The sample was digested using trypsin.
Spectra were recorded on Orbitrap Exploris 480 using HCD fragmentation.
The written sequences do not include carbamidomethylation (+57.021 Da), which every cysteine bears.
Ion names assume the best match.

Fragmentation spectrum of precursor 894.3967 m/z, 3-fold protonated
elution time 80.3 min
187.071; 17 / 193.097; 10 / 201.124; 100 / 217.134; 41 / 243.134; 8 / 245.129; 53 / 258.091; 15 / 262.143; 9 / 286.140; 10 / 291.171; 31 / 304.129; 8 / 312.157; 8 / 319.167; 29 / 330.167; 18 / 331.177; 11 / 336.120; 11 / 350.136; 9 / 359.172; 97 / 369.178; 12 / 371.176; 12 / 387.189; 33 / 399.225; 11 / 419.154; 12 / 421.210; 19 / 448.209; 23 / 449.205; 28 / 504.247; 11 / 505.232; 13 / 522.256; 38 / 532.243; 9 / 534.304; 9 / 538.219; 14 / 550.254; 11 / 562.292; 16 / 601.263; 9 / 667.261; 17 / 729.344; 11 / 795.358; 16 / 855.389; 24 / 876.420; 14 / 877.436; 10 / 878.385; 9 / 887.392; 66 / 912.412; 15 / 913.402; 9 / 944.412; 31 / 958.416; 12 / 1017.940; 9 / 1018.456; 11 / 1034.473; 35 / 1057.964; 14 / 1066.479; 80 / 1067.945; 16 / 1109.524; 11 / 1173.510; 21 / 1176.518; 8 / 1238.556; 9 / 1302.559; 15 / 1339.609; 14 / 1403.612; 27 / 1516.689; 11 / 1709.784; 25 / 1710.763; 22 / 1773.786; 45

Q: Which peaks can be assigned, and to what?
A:
- 187.07: EG internal
- 201.12: b2
- 217.13: PF-CO internal
- 243.13: LE internal
- 245.13: PF internal
- 258.09: PC internal
- 262.14: y2
- 312.16: b3-H2O
- 330.17: b3
- 350.14: EGY internal
- 359.17: PFN internal
- 369.18: b4-H2O
- 371.18: PCL internal
- 387.19: b4
- 421.21: YKE internal
- 522.26: a5
- 532.24: b5-H2O
- 538.22: y4
- 550.25: b5
- 601.26: PCLTE internal
- 667.26: y5
- 729.34: PFNPCL internal
- 795.36: y6
- 855.39: y14-CH4SO++
- 878.39: y14-H2O++
- 887.39: y14++
- 912.41: y15-CH4SO++
- 944.41: y15++
- 958.42: y7
- 1017.94: y16++
- 1034.47: y17-CH4SO++
- 1057.96: y17-NH3++
- 1066.48: y17++
- 1173.51: y9
- 1176.52: y19++
- 1238.56: y10-CH4SO
- 1302.56: y10
- 1339.61: y11-CH4SO
- 1403.61: y11
- 1516.69: y12
- 1709.78: y14-CH4SO
- 1773.79: y14

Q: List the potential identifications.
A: SLEGYPFNPCLTESQYKEM[Oxidation]EDK (firm, 99%)

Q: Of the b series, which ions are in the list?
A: b2, b3, b4 and b5.

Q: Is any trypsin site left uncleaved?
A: The chain stayed uncut after K17, which makes 1.

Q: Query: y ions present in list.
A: y2, y4, y5, y6, y7, y9, y10, y11, y12, y14, y15, y16, y17 and y19.